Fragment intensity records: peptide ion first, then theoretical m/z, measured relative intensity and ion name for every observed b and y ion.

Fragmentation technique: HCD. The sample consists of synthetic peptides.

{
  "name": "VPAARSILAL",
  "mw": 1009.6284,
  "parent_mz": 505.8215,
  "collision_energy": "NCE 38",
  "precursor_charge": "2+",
  "moz": [132.102, 197.128, 203.139, 268.166, 291.672, 316.223, 339.203, 348.214, 404.756, 456.287, 495.304, 582.336, 672.440, 695.420, 743.477, 808.504, 814.515, 879.541, 911.567],
  "abundance": [658, 116, 493, 21, 26, 18, 17, 30, 14, 81, 53, 99, 54, 281, 245, 274, 999, 142, 755],
  "assignment": ["y1", "b2", "y2", "b3", "b6++", "y3", "b4", "b7++", "b8++", "y9++", "b5", "b6", "y6", "b7", "y7", "b8", "y8", "b9", "y9"]
}

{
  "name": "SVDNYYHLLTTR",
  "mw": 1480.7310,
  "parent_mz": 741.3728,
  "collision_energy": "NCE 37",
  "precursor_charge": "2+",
  "moz": [175.119, 187.108, 276.167, 302.135, 370.724, 377.214, 416.178, 452.256, 490.298, 533.788, 579.241, 590.809, 603.382, 648.323, 697.857, 740.441, 742.304, 879.363, 903.505, 992.447, 1066.568, 1180.611, 1295.638, 1307.627],
  "abundance": [240, 370, 115, 206, 270, 299, 103, 65, 489, 36, 127, 32, 660, 55, 16, 999, 9, 50, 798, 34, 260, 164, 307, 10],
  "assignment": ["y1", "b2", "y2", "b3", "y6++", "y3", "b4", "y7++", "y4", "y8++", "b5", "y9++", "y5", "y10++", "y11++", "y6", "b6", "b7", "y7", "b8", "y8", "y9", "y10", "b11"]
}

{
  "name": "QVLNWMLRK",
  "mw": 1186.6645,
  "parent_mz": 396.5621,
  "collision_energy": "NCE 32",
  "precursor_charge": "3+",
  "moz": [147.113, 208.653, 228.134, 274.173, 303.214, 367.213, 416.298, 424.234, 480.776, 530.310, 547.338, 733.418, 847.461],
  "abundance": [316, 32, 257, 36, 150, 156, 858, 219, 112, 93, 999, 556, 234],
  "assignment": ["y1", "y3++", "b2", "y4++", "y2", "y5++", "y3", "y6++", "y7++", "y8++", "y4", "y5", "y6"]
}

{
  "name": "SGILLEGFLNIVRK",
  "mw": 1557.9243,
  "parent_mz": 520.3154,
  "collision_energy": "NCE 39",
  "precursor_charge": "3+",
  "moz": [145.061, 147.113, 258.145, 303.214, 371.229, 402.282, 473.795, 515.366, 538.317, 594.859, 629.409, 742.493, 946.583, 1075.626, 1188.710],
  "abundance": [156, 804, 616, 272, 194, 299, 364, 312, 396, 205, 732, 513, 999, 799, 184],
  "assignment": ["b2", "y1", "b3", "y2", "b4", "y3", "y8++", "y4", "y9++", "y10++", "y5", "y6", "y8", "y9", "y10"]
}

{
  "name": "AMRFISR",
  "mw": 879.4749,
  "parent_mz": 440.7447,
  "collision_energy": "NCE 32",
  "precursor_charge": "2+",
  "moz": [175.119, 203.085, 262.151, 339.706, 353.689, 359.186, 375.235, 405.226, 506.254, 522.303, 619.338, 706.370],
  "abundance": [703, 180, 219, 147, 8, 295, 272, 97, 220, 999, 462, 320],
  "assignment": ["y1", "b2", "y2", "y5++", "b6++", "b3", "y3", "y6++", "b4", "y4", "b5", "b6"]
}

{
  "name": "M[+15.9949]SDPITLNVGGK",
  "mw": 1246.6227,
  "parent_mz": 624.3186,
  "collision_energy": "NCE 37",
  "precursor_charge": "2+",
  "moz": [147.113, 204.134, 235.075, 261.156, 294.179, 350.102, 360.224, 447.154, 449.771, 474.267, 507.285, 560.238, 587.351, 661.286, 688.399, 774.370, 801.483, 898.536, 1013.563, 1100.595],
  "abundance": [78, 142, 999, 563, 141, 564, 375, 58, 148, 646, 14, 20, 356, 12, 944, 13, 220, 875, 106, 50],
  "assignment": ["y1", "y2", "b2", "y3", "y6++", "b3", "y4", "b4", "y9++", "y5", "y10++", "b5", "y6", "b6", "y7", "b7", "y8", "y9", "y10", "y11"]
}

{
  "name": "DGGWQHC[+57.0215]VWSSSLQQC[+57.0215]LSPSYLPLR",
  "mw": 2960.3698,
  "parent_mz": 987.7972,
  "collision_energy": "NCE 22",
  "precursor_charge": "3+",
  "moz": [175.119, 385.256, 423.248, 466.764, 498.340, 661.403, 667.350, 731.380, 750.820, 814.849, 845.488, 874.954, 878.878, 918.470, 932.520, 940.373, 958.894, 1015.436, 1045.604, 1058.952, 1205.635, 1209.588, 1289.068, 1333.693, 1461.752, 1500.632],
  "abundance": [97, 585, 64, 55, 239, 47, 63, 146, 114, 137, 999, 69, 252, 60, 699, 114, 290, 274, 260, 209, 269, 139, 125, 201, 78, 87],
  "assignment": ["y1", "y3", "y7++", "y8++", "y4", "y5", "y11++", "y12++", "b13++", "b14++", "y7", "y15++", "b15++", "y16++", "y8", "b8", "b16++", "b17++", "y9", "b18++", "y10", "y20++", "b22++", "y11", "y12", "b13"]
}

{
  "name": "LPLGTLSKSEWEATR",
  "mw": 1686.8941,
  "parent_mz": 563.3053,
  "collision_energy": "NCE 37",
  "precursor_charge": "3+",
  "moz": [175.119, 211.144, 276.167, 324.228, 331.666, 347.204, 381.250, 476.246, 482.297, 503.751, 547.267, 603.809, 654.333, 662.326, 682.844, 739.386, 787.912, 791.368, 878.400, 1006.495, 1093.527, 1206.611, 1364.680],
  "abundance": [144, 382, 63, 21, 9, 239, 8, 270, 26, 124, 174, 130, 74, 474, 519, 400, 65, 259, 999, 292, 469, 88, 43],
  "assignment": ["y1", "b2", "y2", "b3", "y5++", "y3", "b4", "y4", "b5", "y8++", "y9++", "y10++", "y11++", "y5", "y12++", "y13++", "y14++", "y6", "y7", "y8", "y9", "y10", "y12"]
}

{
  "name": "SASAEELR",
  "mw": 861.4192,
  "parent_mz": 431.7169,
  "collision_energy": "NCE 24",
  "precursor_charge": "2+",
  "moz": [159.076, 175.119, 246.108, 273.648, 288.203, 309.166, 317.146, 352.682, 388.201, 417.246, 546.288, 575.231, 617.325, 704.357, 775.394],
  "abundance": [544, 49, 85, 11, 92, 13, 10, 93, 23, 112, 335, 5, 257, 999, 31],
  "assignment": ["b2", "y1", "b3", "y4++", "y2", "y5++", "b4", "y6++", "y7++", "y3", "y4", "b6", "y5", "y6", "y7"]
}

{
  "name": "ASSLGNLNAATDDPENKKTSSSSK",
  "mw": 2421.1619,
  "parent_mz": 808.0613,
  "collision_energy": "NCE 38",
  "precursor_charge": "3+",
  "moz": [147.113, 159.076, 234.145, 246.108, 321.177, 408.209, 495.241, 596.289, 596.812, 654.326, 724.384, 762.363, 797.881, 833.400, 852.479, 890.421, 946.963, 966.521, 1192.617, 1307.644, 1422.671, 1523.718, 1594.755, 1665.793],
  "abundance": [276, 235, 285, 123, 250, 221, 379, 537, 856, 194, 418, 204, 124, 173, 148, 146, 84, 238, 999, 100, 125, 107, 114, 75],
  "assignment": ["y1", "b2", "y2", "b3", "y3", "y4", "y5", "y6", "y11++", "y12++", "y7", "y14++", "y15++", "y16++", "y8", "y17++", "y18++", "y9", "y11", "y12", "y13", "y14", "y15", "y16"]
}

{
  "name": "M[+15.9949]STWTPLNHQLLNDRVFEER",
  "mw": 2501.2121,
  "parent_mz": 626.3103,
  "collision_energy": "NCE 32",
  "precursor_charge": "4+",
  "moz": [175.119, 235.075, 304.162, 336.122, 418.225, 519.271, 532.760, 557.285, 580.273, 589.302, 594.980, 627.331, 645.844, 661.013, 679.341, 709.873, 723.040, 756.722, 778.402, 785.733, 835.424, 835.442, 891.966, 940.492, 991.016, 1084.056],
  "abundance": [74, 225, 208, 39, 85, 88, 47, 100, 21, 91, 63, 999, 173, 463, 24, 203, 54, 34, 198, 31, 219, 219, 100, 552, 123, 14],
  "assignment": ["y1", "b2", "y2", "b3", "y6++", "y12+++", "y8++", "y13+++", "y4", "y9++", "y14+++", "y15+++", "y10++", "y16+++", "y5", "y11++", "y17+++", "y18+++", "y12++", "y19+++", "y13++", "y6", "y14++", "y15++", "y16++", "y17++"]
}

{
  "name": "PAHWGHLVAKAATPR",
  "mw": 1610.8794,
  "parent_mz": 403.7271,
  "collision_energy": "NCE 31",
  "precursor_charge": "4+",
  "moz": [136.589, 169.097, 175.119, 187.113, 272.172, 306.156, 322.198, 343.662, 355.217, 357.716, 373.219, 374.224, 390.217, 400.204, 407.251, 413.896, 444.257, 449.738, 463.793, 481.937, 485.256, 492.235, 505.616, 515.294, 532.322, 549.257, 560.833, 643.389, 653.873, 686.316, 714.426, 799.400, 813.494, 898.468, 926.578, 969.505],
  "abundance": [9, 140, 254, 11, 506, 110, 112, 336, 75, 126, 381, 90, 50, 345, 166, 21, 769, 138, 135, 171, 107, 18, 78, 999, 80, 95, 120, 235, 205, 287, 452, 71, 218, 50, 84, 25],
  "assignment": ["y2++", "b2", "y1", "y3++", "y2", "b3", "y6++", "b6++", "y10+++", "y7++", "y3", "y11+++", "b11+++", "b7++", "y8++", "b12+++", "y4", "b8++", "y9++", "y13+++", "b9++", "b4", "y14+++", "y5", "y10++", "b5", "y11++", "y6", "y12++", "b6", "y7", "b7", "y8", "b8", "y9", "b9"]
}

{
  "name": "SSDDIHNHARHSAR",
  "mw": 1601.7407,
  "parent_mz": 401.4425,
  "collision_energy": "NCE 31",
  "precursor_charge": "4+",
  "moz": [175.071, 175.119, 235.627, 246.156, 313.678, 333.188, 349.196, 362.520, 400.215, 417.726, 424.194, 438.557, 453.205, 470.247, 474.747, 476.900, 505.910, 543.277, 599.819, 657.332, 714.846],
  "abundance": [148, 238, 23, 12, 27, 45, 94, 525, 243, 239, 79, 201, 16, 91, 794, 392, 323, 999, 210, 218, 40],
  "assignment": ["b2", "y1", "y4++", "y2", "y5++", "y3", "y6++", "y9+++", "y10+++", "y7++", "b11+++", "y11+++", "b12+++", "y4", "y8++", "y12+++", "y13+++", "y9++", "y10++", "y11++", "y12++"]
}

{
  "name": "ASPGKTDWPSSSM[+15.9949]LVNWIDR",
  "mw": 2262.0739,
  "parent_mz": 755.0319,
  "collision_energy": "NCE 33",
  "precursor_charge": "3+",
  "moz": [159.076, 175.119, 290.146, 403.230, 589.309, 657.320, 703.352, 710.848, 802.421, 843.400, 915.505, 1053.010, 1062.540, 1149.572, 1236.604, 1323.636, 1420.689],
  "abundance": [185, 369, 169, 214, 313, 129, 999, 197, 679, 247, 419, 53, 101, 117, 55, 62, 86],
  "assignment": ["b2", "y1", "y2", "y3", "y4", "b7", "y5", "y12++", "y6", "b8", "y7", "y18++", "y8", "y9", "y10", "y11", "y12"]
}